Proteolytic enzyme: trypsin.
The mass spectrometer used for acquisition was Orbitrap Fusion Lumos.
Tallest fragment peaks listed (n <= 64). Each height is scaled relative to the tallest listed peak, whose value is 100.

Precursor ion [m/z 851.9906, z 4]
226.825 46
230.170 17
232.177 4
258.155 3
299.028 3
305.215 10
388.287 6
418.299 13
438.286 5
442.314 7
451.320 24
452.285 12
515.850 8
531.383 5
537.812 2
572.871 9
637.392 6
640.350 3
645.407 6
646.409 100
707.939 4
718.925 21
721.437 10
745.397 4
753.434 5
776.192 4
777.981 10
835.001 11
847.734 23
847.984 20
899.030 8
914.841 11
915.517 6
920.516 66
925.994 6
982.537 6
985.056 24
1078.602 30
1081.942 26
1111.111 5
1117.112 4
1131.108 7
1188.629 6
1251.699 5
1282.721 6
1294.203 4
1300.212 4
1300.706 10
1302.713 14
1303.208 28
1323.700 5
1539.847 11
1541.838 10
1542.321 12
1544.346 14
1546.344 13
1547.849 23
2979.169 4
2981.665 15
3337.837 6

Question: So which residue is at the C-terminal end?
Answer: Lysine, K.

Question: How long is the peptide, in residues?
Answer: The peptide is 22 residues long.

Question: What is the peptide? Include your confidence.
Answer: [+304.2071]-LLDTRPAIGTVLNQGDYENFK[+304.2071]K[+304.2071] - 99%

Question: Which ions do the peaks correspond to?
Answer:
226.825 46 ?
230.170 17 ?
232.177 4 ?
258.155 3 int. TR
299.028 3 ?
305.215 10 cleaved tag
388.287 6 ?
418.299 13 b1
438.286 5 int. RPAI
442.314 7 y2^2
451.320 24 y1
452.285 12 b5^2
515.850 8 y3^2
531.383 5 b2
537.812 2 ?
572.871 9 y4^2
637.392 6 y5^2
640.350 3 ?
645.407 6 ?
646.409 100 b3
707.939 4 ?
718.925 21 y6^2
721.437 10 b11^2
745.397 4 ?
753.434 5 ?
776.192 4 ?
777.981 10 b12^2
835.001 11 b13^2
847.734 23 parent-NH3^4
847.984 20 parent-NH3^4 iso1
899.030 8 b14^2
914.841 11 ?
915.517 6 ?
920.516 66 y19^3
925.994 6 y10^2
982.537 6 y11^2
985.056 24 b16^2
1078.602 30 ?
1081.942 26 ?
1111.111 5 y14^2
1117.112 4 ?
1131.108 7 b18^2
1188.629 6 ?
1251.699 5 y17^2
1282.721 6 ?
1294.203 4 ?
1300.212 4 ?
1300.706 10 ?
1302.713 14 ?
1303.208 28 ?
1323.700 5 ?
1539.847 11 ?
1541.838 10 ?
1542.321 12 ?
1544.346 14 ?
1546.344 13 ?
1547.849 23 ?
2979.169 4 ?
2981.665 15 ?
3337.837 6 ?

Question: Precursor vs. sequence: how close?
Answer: Theoretical m/z 851.9894; mass error +1.4 ppm.